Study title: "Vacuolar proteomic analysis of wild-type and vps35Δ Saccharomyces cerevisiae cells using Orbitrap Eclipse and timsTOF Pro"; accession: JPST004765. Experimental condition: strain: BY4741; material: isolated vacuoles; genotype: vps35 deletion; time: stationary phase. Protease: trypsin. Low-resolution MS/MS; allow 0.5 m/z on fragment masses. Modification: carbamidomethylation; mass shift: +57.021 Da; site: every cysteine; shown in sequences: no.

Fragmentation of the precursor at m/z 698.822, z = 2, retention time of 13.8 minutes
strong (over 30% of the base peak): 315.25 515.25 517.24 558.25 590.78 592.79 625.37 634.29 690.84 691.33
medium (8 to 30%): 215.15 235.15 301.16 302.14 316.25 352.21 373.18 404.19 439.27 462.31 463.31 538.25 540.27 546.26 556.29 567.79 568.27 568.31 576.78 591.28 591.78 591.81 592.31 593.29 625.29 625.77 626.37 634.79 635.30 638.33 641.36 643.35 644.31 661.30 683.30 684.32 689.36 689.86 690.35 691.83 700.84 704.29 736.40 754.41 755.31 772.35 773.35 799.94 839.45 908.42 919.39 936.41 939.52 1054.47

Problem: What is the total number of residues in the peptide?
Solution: The peptide has 12 residues.

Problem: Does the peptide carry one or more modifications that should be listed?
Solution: No, none.

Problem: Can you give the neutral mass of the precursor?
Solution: From (m/z − 1.00728) × 2 we get 1395.629 Da.

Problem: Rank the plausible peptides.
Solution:
1. DVANDQEYFKPA, 0.99

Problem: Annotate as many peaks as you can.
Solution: b2+ = 215.15, y3+ = 315.25, y4+ = 462.31, b5+ = 515.25, y9++ = 556.29, y5+ = 625.37, y11++ = 641.36, b6+ = 643.35, precursor-H2O++ = 689.86, y6-H2O+ = 736.40, y6+ = 754.41, b7-NH3+ = 755.31, b7+ = 772.35

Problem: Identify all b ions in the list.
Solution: b2, b5, b6 and b7.

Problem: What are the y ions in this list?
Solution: y3, y4, y5, y6, y9 and y11.

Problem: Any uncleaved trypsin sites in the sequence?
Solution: Count: 0.

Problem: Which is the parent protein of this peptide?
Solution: Diphthine methyl ester synthase (DPH5, P32469), residues 277 to 288.